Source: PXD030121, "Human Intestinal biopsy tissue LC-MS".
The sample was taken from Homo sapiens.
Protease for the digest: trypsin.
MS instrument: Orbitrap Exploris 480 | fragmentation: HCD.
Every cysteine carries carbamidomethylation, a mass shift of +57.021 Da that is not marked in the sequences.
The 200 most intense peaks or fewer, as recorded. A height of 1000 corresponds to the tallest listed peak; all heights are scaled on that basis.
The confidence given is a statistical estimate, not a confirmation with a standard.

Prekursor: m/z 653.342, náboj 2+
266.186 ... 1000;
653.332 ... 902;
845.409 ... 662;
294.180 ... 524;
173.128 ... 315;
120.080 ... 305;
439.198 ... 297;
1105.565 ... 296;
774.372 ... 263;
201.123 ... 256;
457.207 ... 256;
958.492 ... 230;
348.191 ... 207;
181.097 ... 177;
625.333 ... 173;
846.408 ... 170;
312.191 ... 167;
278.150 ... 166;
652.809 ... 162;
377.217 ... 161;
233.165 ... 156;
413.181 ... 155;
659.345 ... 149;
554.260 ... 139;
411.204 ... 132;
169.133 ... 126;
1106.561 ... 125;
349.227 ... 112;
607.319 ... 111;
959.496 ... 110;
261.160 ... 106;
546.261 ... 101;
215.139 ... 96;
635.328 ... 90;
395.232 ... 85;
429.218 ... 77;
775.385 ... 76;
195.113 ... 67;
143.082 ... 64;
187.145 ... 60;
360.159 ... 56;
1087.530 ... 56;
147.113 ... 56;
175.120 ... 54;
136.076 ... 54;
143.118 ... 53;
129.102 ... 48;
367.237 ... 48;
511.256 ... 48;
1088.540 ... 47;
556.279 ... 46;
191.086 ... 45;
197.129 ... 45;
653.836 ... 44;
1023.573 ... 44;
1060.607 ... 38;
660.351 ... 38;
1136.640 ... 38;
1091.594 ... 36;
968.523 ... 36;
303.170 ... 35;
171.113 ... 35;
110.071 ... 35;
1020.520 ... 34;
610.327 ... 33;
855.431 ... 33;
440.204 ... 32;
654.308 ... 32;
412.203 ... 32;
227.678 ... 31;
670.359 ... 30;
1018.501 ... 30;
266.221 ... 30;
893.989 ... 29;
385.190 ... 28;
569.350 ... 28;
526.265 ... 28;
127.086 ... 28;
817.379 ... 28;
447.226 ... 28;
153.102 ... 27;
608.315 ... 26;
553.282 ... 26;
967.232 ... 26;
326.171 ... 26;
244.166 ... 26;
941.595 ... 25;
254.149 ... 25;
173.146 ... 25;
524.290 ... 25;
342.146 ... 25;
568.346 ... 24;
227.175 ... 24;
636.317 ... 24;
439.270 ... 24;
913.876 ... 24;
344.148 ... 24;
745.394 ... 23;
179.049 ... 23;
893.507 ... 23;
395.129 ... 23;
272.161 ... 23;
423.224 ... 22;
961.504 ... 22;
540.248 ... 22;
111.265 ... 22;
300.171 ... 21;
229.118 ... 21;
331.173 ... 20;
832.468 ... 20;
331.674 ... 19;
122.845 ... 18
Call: SIFLADINQER 0.99
Modified residues: none | Bond coverage: 7 of 10 | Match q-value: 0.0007 | Precursor neutral mass: 1304.669 Da
Annotation: 175.120 = y1, 546.261 = y4, 659.345 = y5, 774.372 = y6, 845.409 = y7, 958.492 = y8, 1105.565 = y9, 553.282 = y9 2+, 201.123 = b2, 348.191 = b3, 173.128 = a2, 447.226 = int. FLAD, 120.080 = imm. F, 660.351 = y5 isotope, 846.408 = y7 isotope, 959.496 = y8 isotope, 1106.561 = y9 isotope